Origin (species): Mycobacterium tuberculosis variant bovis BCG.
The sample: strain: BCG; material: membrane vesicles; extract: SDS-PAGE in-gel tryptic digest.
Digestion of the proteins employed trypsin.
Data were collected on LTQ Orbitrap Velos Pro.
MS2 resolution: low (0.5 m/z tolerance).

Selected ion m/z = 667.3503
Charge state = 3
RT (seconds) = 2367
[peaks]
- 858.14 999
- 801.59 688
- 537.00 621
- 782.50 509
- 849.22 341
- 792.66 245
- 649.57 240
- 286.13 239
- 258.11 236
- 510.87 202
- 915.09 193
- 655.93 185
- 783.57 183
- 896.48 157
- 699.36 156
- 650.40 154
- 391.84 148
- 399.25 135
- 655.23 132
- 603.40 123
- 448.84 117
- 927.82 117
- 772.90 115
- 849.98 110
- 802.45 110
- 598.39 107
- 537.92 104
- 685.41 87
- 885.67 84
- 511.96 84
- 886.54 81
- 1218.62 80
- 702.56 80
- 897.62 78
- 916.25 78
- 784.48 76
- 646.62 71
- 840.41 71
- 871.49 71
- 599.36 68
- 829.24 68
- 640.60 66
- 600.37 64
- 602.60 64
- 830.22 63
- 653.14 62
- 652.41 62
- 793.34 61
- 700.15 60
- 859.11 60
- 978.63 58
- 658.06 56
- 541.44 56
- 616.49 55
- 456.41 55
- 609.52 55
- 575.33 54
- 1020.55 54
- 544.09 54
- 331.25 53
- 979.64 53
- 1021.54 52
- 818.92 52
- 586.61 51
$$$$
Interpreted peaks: {"y3 +AIK": 331.25, "y5 +PI": 541.44, "y6 +G": 598.39, "y7 +S": 685.41, "y8 +P": 782.50, "y8^2+": 391.84, "y9 +N": 896.48, "y9^2+": 448.84, "y14^2+": 699.36, "y15^2+ +F": 772.90, "y16^2+ +G": 801.59, "y17^2+ +L": 858.14, "b2 +[+57.0215]-DL": 286.13, "b3 +L": 399.25, "b4 +G": 456.41, "b5 +F": 603.40, "b11": 1218.62, "b18^2+": 927.82, "y16-H2O^2+": 792.66, "y17-H2O^2+": 849.22, "a2": 258.11, "a5": 575.33, "b12-H2O^2+ or y13^2+": 649.57, "y8 M+1": 783.57, "y9 M+1": 897.62}
Suggested sequence: [+57.0215]-DLLGFVDGTENPSGPIAIK
ID confidence: 60%
Alternatives: D[+57.0215]LLGFVDGTENPSGPIAIK, 10%
Positional isomers that this scan does not fully resolve.